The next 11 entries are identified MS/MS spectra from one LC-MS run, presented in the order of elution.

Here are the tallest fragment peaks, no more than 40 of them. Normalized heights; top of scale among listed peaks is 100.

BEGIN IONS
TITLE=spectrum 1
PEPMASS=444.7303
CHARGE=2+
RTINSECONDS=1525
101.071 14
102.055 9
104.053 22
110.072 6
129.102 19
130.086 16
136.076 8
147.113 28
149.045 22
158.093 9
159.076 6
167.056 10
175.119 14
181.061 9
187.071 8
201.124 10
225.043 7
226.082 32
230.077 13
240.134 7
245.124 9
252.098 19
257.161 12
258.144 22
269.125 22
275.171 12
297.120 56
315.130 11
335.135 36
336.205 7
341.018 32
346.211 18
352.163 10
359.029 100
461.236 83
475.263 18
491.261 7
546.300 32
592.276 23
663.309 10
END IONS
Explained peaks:
101.071 imm(Q)
158.093 y1-NH3
175.119 y1
230.077 b3
475.263 y4
546.300 y5
Top candidate: GGDLATQAR (90%)
Share of listed intensity explained: 12%
Bond coverage: 4 of 8

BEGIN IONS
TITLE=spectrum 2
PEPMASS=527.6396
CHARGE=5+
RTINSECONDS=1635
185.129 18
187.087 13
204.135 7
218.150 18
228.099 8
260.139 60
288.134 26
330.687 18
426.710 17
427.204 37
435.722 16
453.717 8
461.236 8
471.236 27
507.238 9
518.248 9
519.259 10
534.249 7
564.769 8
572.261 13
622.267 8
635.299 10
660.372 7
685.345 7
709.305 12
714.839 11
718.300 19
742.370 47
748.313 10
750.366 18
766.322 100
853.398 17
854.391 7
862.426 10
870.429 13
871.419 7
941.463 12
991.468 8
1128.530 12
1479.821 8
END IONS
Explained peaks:
218.150 y2
228.099 b3-H2O
330.687 y6++
461.236 y4
564.769 y10++
660.372 y6
714.839 y13++
718.300 b7
750.366 y14++
862.426 y8
991.468 y9
1128.530 y10
Top candidate: SSANKDDMNTAASNVHESDAKNEAK (90%)
Share of listed intensity explained: 21%
Bond coverage: 9 of 24
Probable co-eluting peptide: LAQGLC[Carbamidomethyl]HAGK [z=2] - b2 185.129, y2 204.135, y5 572.261, y6 685.345, y7 742.370, y8 870.429, y9 941.463

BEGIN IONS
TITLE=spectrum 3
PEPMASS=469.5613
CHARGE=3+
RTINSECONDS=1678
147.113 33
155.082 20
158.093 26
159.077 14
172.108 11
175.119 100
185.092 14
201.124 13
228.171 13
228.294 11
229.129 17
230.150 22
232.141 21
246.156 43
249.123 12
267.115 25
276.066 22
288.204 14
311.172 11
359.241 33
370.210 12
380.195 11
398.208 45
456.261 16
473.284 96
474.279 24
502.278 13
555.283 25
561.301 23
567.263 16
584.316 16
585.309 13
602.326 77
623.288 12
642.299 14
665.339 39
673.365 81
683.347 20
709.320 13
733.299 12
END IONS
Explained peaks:
158.093 y1-NH3
175.119 y1
229.129 y2-NH3
230.150 b2
246.156 y2
276.066 internal-DC[Carbamidomethyl]
359.241 y3
456.261 y4-NH3
473.284 y4
584.316 y5-H2O
602.326 y5
673.365 y6
Top candidate: TKDC[Carbamidomethyl]TQAENLAR (99%)
Share of listed intensity explained: 52%
Bond coverage: 7 of 11
Protein: Lamin Dm0 (101743323, A0A8R1WPW6)

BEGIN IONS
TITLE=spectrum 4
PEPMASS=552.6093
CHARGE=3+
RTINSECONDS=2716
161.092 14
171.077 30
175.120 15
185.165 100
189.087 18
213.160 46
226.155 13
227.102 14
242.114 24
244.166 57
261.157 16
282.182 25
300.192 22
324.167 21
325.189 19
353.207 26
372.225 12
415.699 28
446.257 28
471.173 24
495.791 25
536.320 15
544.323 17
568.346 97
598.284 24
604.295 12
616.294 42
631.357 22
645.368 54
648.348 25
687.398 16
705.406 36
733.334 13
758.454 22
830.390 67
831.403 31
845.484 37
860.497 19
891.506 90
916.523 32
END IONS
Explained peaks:
261.157 y2
415.699 y7++
598.284 b6-H2O
604.295 y5
616.294 b6
733.334 y6
830.390 y7
Top candidate: AAKDETPLPEEDVNK (90%)
Share of listed intensity explained: 16%
Bond coverage: 5 of 14
Protein: Eukaryotic translation initiation factor 3 subunit H (Q9GV27)
Probable co-eluting peptide: IVSVHPVGAPK [z=2] - b2 213.160, y2 244.166, b3 300.192, y4 372.225, b5 536.320, y6 568.346, y7 705.406, b9 860.497, y9 891.506

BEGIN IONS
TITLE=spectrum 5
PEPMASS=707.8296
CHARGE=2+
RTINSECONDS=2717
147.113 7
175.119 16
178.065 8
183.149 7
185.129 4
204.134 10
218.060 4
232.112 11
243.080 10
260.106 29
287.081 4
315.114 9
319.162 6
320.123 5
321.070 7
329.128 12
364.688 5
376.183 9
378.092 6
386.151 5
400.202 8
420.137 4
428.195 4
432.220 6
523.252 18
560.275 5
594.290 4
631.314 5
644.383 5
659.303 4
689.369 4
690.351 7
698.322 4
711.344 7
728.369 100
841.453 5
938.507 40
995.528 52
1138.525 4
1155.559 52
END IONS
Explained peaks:
175.119 y1
218.060 internal-C[Carbamidomethyl]G
232.112 a2
260.106 b2
315.114 internal-C[Carbamidomethyl]GP
321.070 internal-C[Carbamidomethyl]C[Carbamidomethyl]
364.688 y6++
378.092 internal-C[Carbamidomethyl]C[Carbamidomethyl]G
420.137 b3
428.195 internal-C[Carbamidomethyl]GPL
432.220 y3
560.275 y4
631.314 y5
711.344 y6-NH3
728.369 y6
841.453 y7
938.507 y8
995.528 y9
1138.525 y10-NH3
1155.559 y10
Top candidate: VC[Carbamidomethyl]C[Carbamidomethyl]GPLPAQQER (99%)
Share of listed intensity explained: 72%
Bond coverage: 9 of 11
Protein: CLIP domain-containing serine protease (A0A8R2DLP9)

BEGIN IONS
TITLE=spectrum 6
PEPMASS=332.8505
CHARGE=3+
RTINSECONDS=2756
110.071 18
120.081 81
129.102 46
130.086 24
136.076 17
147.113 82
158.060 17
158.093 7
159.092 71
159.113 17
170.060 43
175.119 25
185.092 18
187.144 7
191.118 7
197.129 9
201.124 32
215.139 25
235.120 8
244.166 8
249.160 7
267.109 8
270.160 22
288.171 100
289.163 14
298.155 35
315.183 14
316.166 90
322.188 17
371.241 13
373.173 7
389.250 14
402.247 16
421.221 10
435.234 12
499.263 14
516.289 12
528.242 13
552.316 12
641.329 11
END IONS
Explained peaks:
110.071 imm(H)
129.102 y1-H2O
130.086 y1-NH3
147.113 y1
215.139 a2
373.173 y3-H2O
528.242 y4
641.329 y5
Top candidate: IEILHEDK (90%)
Share of listed intensity explained: 22%
Bond coverage: 3 of 7
Protein: 26S proteasome non-ATPase regulatory subunit 1 (A0A8R2AM35)

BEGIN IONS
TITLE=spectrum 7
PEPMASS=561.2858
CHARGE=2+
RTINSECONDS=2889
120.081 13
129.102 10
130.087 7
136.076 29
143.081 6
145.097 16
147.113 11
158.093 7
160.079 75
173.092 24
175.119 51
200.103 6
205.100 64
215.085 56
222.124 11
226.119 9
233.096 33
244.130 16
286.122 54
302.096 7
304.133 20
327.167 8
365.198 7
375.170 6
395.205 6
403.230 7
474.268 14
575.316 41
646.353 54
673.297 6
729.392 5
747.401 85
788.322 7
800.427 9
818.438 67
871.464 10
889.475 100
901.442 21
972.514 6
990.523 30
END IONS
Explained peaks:
143.081 internal-AA
145.097 internal-TA-CO
158.093 y1-NH3
173.092 internal-TA
175.119 y1
205.100 a2
215.085 b2-H2O
226.119 internal-TAA-H2O
233.096 b2
244.130 internal-TAA
286.122 b3-H2O
304.133 b3
365.198 y7-H2O++
375.170 b4
403.230 y3
474.268 y4
575.316 y5
646.353 y6
729.392 y7-H2O
747.401 y7
800.427 y8-H2O
818.438 y8
871.464 y9-H2O
889.475 y9
972.514 y10-H2O
990.523 y10
Top candidate: MTAATATALDR (99%)
Share of listed intensity explained: 79%
Bond coverage: 9 of 10
Protein: Perilipin (692833, Q2F665)

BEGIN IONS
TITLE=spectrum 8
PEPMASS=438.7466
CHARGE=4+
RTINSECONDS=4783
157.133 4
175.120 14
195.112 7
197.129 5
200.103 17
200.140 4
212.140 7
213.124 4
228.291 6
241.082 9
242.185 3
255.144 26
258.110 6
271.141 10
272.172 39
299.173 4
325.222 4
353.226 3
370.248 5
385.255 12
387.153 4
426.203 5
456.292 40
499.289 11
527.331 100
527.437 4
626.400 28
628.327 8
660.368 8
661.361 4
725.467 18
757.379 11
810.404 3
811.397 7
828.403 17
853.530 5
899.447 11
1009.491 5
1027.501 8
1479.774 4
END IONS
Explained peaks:
175.120 y1
200.103 internal-AQ
242.185 b2
255.144 y2-NH3
258.110 internal-QE
271.141 internal-AAQ
272.172 y2
299.173 internal-AQV
370.248 b3
385.255 y3
387.153 internal-QEE
456.292 y4
499.289 b4
527.331 y5
626.400 y6
628.327 b5
725.467 y7
757.379 b6
810.404 b7-H2O
811.397 b7-NH3
828.403 b7
853.530 y8
899.447 b8
1009.491 b9-H2O
1027.501 b9
Top candidate: KIQEEEAAQVVAALPR (99%)
Share of listed intensity explained: 84%
Bond coverage: 14 of 15
Protein: Vitellogenin (A0A8R2M827)

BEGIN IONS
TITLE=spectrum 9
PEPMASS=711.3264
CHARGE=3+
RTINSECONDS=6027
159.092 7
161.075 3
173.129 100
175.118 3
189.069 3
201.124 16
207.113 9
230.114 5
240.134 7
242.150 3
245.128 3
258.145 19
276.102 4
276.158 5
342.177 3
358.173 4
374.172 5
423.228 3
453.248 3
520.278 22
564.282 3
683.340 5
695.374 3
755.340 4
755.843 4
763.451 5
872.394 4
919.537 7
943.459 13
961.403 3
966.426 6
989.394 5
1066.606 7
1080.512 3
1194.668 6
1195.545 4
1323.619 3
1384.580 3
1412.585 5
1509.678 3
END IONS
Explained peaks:
159.092 imm(W)
161.075 internal-GM-CO
173.129 a2
189.069 internal-GM
201.124 b2
240.134 b3-H2O
245.128 internal-PF
258.145 b3
276.102 internal-GMS
276.158 y2
342.177 y5++
374.172 internal-PFE
423.228 y3
520.278 y4
683.340 y5
755.340 y11++
755.843 y11++ iso1
872.394 y13++
943.459 y7
966.426 y15++
1080.512 y8
1195.545 y9
1509.678 y11
Top candidate: TVGMSFWQDHPYYPFEK (99%)
Share of listed intensity explained: 77%
Bond coverage: 11 of 16
Protein: NADP-dependent oxidoreductase domain-containing protein (A0A8R2M1B2)

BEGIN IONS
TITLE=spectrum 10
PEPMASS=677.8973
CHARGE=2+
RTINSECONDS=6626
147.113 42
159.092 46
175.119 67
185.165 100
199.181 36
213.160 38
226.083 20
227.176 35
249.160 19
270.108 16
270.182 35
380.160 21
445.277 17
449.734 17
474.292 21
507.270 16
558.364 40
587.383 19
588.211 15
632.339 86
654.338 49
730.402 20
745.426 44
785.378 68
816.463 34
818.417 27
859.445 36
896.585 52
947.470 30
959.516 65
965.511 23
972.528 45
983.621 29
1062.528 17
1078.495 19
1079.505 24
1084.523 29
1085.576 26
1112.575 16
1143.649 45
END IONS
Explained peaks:
159.092 imm(W)
175.119 y1
270.182 b3
730.402 y5
859.445 y6
972.528 y7
Top candidate: GVLLLELQQWR (99%)
Share of listed intensity explained: 18%
Bond coverage: 5 of 10
Protein: Signal recognition particle subunit SRP68 (SRP68, Q0N2R7)
Probable co-eluting peptide: HQAVAFMLADMAIGVETAR [z=3] - b5 507.270, y6 632.339, b6 654.338, y7 745.426, b7 785.378, y8 816.463, y10 1062.528, b10 1084.523

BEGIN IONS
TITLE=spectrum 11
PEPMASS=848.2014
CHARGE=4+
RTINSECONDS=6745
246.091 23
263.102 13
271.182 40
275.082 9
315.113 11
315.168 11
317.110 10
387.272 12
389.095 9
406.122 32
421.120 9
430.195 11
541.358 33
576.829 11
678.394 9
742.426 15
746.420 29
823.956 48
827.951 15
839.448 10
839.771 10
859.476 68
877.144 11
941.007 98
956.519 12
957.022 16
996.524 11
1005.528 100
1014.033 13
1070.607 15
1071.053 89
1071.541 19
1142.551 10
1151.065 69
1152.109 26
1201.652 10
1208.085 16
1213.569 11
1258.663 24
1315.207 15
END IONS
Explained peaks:
271.182 y4++
315.168 internal-SNI
317.110 internal-DSN
430.195 internal-DSNI
541.358 y4
576.829 y10++
746.420 y13++
827.951 y14++
839.448 y21+++
877.144 y22+++
956.519 y16++
957.022 y16++ iso1
1005.528 y17-NH3++
1014.033 y17++
1152.109 y19++
1201.652 y20++
1258.663 y21++
1315.207 y22++
Top candidate: ALFDSNIINVYLDEKYPEIPLQASDPLRR (90%)
Share of listed intensity explained: 40%
Bond coverage: 10 of 28
Protein: Glutathione S-transferase omega 1 (692819, Q2F689)

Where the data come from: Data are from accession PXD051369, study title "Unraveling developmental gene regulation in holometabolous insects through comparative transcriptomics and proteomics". Species of origin: Bombyx mori. The proteins underwent trypsin digestion. Instrument: Orbitrap Exploris 480; fragmentation: HCD.